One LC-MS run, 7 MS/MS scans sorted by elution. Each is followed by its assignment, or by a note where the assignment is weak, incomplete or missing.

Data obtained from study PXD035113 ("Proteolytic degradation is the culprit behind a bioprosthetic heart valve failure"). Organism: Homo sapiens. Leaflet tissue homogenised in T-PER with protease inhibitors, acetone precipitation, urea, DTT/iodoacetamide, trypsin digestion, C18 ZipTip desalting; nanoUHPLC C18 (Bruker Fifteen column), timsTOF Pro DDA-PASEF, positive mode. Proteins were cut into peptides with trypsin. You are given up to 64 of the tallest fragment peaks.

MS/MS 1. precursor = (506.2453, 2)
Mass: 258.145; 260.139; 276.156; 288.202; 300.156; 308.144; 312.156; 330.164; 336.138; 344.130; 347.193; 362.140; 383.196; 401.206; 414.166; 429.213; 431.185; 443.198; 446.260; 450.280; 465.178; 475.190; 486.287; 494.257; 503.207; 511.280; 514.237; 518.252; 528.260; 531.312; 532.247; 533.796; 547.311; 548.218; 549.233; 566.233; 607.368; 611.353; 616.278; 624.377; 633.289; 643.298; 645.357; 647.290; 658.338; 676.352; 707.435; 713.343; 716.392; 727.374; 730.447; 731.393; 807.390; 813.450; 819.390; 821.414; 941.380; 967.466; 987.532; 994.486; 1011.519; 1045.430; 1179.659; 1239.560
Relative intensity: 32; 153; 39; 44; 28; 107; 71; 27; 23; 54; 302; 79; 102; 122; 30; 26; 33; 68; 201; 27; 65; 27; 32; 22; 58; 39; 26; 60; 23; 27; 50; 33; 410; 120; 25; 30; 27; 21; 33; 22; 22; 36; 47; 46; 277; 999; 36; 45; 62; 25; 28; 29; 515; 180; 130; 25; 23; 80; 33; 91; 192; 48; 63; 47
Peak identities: y2 +EK = 276.156, y3 +A = 347.193, y4 +V = 446.260, y5 +T = 547.311, y6 +E = 676.352, y7 +M = 807.390, b2 +[+57.0215]-FM = 336.138, b3 +E = 465.178, b4 +T = 566.233, y2-H2O = 258.145, y3-NH3 = 330.164, y6-H2O = 658.338, b4-H2O = 548.218, b5-H2O = 647.290, a2 = 308.144, int(VAE) = 300.156, int(MET-H2O) = 344.130, int(MET) = 362.140, int(ETVA) = 401.206
Leading candidate: [+57.0215]-FMETVAEK [0.90]
Elemental formula: C44H70N10O15S
Calculated mass: 1010.4743 Da
Share of listed intensity explained: 60%
Backbone bonds with an ion: 6 of 7

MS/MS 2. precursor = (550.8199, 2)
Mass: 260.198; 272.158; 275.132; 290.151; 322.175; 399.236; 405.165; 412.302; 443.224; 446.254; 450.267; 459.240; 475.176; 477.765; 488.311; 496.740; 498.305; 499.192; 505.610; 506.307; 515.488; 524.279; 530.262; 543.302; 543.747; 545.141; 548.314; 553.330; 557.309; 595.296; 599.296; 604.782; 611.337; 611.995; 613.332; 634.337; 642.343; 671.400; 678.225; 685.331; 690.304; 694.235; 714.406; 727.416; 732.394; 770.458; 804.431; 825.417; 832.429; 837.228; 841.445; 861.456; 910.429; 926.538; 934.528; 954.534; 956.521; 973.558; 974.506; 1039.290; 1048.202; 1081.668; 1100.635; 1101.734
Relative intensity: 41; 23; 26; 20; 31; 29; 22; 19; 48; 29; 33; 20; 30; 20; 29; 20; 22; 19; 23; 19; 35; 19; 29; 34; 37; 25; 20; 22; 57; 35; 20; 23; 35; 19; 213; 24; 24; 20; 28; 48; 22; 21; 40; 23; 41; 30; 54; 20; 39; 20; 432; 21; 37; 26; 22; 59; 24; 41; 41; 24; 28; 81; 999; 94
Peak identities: y2 +IK = 260.198, y4 +ID = 488.311, b3 +RLE = 399.236, b4 +V = 498.305, b5 +D = 613.332, b7 +ID = 841.445, b8 +I = 954.534, b8++ = 477.765, a8 = 926.538, precursor = 1100.635
Leading candidate: RLEVDIDIK [0.40]

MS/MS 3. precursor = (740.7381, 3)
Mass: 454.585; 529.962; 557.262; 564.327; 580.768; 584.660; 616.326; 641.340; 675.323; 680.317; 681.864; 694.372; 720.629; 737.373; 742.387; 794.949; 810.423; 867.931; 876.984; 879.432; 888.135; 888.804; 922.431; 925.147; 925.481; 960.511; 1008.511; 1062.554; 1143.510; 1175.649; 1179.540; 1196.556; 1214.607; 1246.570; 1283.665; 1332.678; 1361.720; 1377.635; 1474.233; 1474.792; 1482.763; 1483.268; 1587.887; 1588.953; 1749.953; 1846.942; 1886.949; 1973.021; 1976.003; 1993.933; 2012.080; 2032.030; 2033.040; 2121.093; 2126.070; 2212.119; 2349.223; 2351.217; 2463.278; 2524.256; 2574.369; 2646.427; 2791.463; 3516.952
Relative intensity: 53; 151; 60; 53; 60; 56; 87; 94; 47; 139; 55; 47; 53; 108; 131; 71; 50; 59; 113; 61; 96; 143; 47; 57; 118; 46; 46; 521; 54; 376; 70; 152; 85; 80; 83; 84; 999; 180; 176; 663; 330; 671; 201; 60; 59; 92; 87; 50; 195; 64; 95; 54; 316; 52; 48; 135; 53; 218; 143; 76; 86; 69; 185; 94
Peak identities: no assignments
Leading candidate: PTTAAGTNLHRLVWELRER [0.35]

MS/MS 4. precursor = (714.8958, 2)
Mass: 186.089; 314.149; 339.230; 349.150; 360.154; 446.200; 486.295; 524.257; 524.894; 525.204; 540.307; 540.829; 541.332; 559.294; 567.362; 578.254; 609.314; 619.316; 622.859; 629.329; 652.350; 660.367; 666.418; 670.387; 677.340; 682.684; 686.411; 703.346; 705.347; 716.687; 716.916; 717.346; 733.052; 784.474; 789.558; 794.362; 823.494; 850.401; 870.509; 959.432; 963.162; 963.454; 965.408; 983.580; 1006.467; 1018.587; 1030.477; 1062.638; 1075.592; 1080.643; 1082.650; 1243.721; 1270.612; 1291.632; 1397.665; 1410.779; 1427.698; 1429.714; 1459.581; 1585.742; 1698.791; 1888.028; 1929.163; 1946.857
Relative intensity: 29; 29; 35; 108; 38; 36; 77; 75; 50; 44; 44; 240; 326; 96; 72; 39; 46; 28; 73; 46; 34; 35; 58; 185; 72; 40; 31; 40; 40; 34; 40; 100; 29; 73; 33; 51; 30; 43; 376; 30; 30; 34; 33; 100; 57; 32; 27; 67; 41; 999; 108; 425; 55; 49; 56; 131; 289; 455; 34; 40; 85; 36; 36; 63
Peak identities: y6 = 670.387, y8 +SI = 870.509, y9 +L = 983.580, y10 +P = 1080.643, y10++ = 540.829, y11 +Y = 1243.721, b2 +[+57.0215]-GA = 186.089, b3 +Y = 349.150, b4 +P = 446.200, b5 +L = 559.294, y10-H2O = 1062.638, int(PLSIE) = 540.307
Leading candidate: [+57.0215]-GAYPLSIEPIGVR [0.35]

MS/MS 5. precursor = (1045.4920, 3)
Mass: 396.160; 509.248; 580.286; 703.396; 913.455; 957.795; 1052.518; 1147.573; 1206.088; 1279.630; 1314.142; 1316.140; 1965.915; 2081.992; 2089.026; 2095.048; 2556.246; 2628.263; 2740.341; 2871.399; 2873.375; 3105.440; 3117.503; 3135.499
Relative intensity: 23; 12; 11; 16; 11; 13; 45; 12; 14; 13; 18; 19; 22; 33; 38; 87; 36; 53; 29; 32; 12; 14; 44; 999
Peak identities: no assignments
Leading candidate: no peptide assigned

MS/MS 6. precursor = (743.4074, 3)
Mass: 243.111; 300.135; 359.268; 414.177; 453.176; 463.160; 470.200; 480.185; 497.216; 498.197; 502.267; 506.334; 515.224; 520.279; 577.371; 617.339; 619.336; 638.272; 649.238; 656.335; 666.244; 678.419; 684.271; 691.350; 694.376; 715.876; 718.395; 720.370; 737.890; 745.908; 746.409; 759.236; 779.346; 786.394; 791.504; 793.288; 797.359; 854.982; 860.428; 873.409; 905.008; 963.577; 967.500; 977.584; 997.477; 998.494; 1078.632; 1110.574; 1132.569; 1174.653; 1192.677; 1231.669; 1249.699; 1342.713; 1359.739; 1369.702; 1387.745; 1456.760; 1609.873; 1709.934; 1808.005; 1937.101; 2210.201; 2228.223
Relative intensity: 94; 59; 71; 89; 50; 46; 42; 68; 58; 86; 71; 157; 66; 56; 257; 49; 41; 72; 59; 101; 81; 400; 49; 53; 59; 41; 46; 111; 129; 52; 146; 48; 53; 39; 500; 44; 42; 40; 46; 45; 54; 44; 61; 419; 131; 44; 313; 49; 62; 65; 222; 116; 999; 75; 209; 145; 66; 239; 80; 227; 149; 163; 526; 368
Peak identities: y5 = 617.339, y7 +QD = 860.428, y8 +H = 997.477, y9 +L = 1110.574, y14 = 1609.873, y15++ +V = 854.982, y16 +V = 1808.005, b4 = 520.279, precursor = 2228.223
Leading candidate: TYRVVSVLTVLHQDWLNGK [0.45]

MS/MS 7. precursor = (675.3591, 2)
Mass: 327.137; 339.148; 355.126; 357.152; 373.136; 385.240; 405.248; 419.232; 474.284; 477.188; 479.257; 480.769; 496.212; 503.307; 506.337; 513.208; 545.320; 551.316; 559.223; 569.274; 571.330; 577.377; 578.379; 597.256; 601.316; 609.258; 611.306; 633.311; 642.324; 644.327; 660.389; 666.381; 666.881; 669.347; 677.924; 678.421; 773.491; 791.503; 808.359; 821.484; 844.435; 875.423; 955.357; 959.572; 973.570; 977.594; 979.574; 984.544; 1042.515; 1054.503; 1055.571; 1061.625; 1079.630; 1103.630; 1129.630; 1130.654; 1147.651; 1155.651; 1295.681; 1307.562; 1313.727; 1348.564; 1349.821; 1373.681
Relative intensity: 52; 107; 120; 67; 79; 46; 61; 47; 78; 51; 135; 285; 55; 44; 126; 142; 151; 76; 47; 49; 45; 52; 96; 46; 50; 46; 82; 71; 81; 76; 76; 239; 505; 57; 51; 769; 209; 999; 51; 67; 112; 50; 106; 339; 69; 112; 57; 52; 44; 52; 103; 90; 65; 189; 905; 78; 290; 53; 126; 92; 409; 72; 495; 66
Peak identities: y4 = 506.337, y5 +A = 577.377, y6 +T = 678.421, y7 +L = 791.503, y8 +W = 977.594, y10 +S[-18.0106]T = 1147.651, b4 = 373.136, b5 +W = 559.223, y7-H2O = 773.491, y8-H2O = 959.572, y9-NH3 = 1061.625, y10-H2O = 1129.630, b4-H2O = 355.126, int(TAFV) = 419.232
Leading candidate: DSS[-18.0106]TWLTAFVLK [0.40] or DSST[-18.0106]WLTAFVLK [0.35] or DS[-18.0106]STWLTAFVLK [0.05] or D[-18.0106]SSTWLTAFVLK [0.05]